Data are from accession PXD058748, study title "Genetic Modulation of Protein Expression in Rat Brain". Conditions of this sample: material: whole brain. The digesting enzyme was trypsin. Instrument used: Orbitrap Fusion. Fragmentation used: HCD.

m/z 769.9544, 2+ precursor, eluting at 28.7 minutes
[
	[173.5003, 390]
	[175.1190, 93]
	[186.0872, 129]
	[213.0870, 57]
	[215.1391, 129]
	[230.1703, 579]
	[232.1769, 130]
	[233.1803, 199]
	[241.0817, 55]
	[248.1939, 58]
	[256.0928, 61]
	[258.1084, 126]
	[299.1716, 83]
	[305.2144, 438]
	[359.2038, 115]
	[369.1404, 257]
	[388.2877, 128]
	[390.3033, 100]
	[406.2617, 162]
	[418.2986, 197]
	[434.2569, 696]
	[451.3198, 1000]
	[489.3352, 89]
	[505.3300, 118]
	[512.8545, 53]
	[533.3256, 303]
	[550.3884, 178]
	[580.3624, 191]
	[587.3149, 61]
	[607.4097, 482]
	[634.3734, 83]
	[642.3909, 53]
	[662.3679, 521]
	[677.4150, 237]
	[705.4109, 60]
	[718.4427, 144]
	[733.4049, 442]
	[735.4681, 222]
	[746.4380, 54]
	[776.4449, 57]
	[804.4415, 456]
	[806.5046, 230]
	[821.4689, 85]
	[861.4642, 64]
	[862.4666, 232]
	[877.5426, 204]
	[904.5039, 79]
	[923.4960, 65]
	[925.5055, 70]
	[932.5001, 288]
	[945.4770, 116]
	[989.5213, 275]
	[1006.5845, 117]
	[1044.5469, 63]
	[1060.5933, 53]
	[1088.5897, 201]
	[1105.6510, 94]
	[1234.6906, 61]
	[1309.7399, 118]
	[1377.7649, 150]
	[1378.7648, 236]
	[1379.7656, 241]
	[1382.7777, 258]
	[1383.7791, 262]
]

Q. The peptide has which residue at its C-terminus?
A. Lysine [K].

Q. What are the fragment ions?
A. 451.3198 [y1 +K[TMTpro]], 550.3884 [y2 +V], 607.4097 [y3 +G], 735.4681 [y4 +Q], 806.5046 [y5 +A], 877.5426 [y6 +A], 1006.5845 [y7 +E], 1105.6510 [y8 +V], 434.2569 [b1 +[TMTpro]-E], 533.3256 [b2 +V], 662.3679 [b3 +E], 733.4049 [b4 +A], 804.4415 [b5 +A], 932.5001 [b6 +Q], 989.5213 [b7 +G], 1088.5897 [b8 +V], 718.4427 [y4-NH3], 406.2617 [a1], 505.3300 [a2], 634.3734 [a3], 705.4109 [a4], 776.4449 [a5], 904.5039 [a6], 1060.5933 [a8], 186.0872 [internal-QG], 305.2144 [cleaved tag]

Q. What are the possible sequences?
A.
1. [TMTpro]-EVEAAQGVK[TMTpro] (0.99)